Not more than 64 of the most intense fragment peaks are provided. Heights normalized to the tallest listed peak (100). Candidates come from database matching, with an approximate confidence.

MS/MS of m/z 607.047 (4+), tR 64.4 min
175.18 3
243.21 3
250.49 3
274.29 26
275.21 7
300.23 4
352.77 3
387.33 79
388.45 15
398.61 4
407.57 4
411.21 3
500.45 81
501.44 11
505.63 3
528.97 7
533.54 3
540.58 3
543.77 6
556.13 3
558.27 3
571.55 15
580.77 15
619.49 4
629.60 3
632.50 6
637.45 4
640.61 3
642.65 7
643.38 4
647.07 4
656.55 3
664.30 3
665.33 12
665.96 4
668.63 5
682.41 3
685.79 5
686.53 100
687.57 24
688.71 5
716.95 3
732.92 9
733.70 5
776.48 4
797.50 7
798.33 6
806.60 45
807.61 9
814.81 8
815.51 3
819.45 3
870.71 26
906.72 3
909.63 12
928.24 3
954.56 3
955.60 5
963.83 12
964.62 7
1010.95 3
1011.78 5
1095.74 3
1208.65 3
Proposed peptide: NC[+57.0215]ELFEKHGEYGFQN[+0.9840]ALIVR (prob. 0.70); or NC[+57.0215]ELFEKHGEYGFQ[+0.9840]NALIVR (prob. 0.15); or NC[+57.0215]ELFEKHGEYGFQNALIVR picked at isotope +1 (prob. 0.05)
Precursor neutral mass: 2424.159 Da
Matched peaks, taking the likeliest candidate:
y1: 175.18
y2: 274.29
y3: 387.33
y4: 500.45
y5: 571.55
y6: 686.53
b5: 664.30
b12^2: 732.92
b13^2: 806.60
b14^2: 870.71
b14^3: 580.77
b16^2: 963.83
b6-17: 776.48
y3 iso1: 388.45
y4 iso1: 501.44
y6 iso1: 687.57

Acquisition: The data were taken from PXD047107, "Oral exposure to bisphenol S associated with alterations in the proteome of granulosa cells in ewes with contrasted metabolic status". The sample was prepared from Ovis aries. Conditions of this sample: strain: Ile-de-France; material: granulosa cells from preovulatory follicles; fraction: gel band 2. Proteins were subjected to digestion with trypsin. The mass spectrometer was LTQ Orbitrap Velos. MS2 resolution: low (0.5 m/z tolerance).